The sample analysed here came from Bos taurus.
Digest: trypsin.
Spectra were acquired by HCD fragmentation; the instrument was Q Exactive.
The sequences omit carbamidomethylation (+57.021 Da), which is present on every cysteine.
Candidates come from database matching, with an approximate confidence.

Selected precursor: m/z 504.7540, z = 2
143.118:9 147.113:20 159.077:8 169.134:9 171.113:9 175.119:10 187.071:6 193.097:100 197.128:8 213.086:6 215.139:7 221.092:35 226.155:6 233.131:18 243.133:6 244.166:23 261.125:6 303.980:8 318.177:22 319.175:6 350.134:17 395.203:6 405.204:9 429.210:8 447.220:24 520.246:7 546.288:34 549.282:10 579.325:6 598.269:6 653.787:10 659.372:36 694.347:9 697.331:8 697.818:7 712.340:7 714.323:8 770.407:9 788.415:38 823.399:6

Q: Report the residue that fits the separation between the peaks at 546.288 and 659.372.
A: Between the peaks lies a gap of 113.084, matching leucine or isoleucine (L/I), for which the residue mass is 113.084.

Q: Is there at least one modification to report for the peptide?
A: No, there is none to report.

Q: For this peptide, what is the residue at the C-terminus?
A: Residue: lysine (K).

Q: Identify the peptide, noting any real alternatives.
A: GYELVEGNK [99%]

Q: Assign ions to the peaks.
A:
- 147.113: y1
- 318.177: y3
- 447.220: y4
- 546.288: y5
- 659.372: y6
- 788.415: y7
- 221.092: b2
- 350.134: b3
- 429.210: y4-H2O
- 770.407: y7-H2O
- 193.097: a2
- 159.077: internal EG-CO
- 187.071: internal EG
- 215.139: internal EL-CO
- 243.133: internal EL

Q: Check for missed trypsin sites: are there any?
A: No missed cleavages.

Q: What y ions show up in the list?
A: y1, y3, y4, y5, y6 and y7.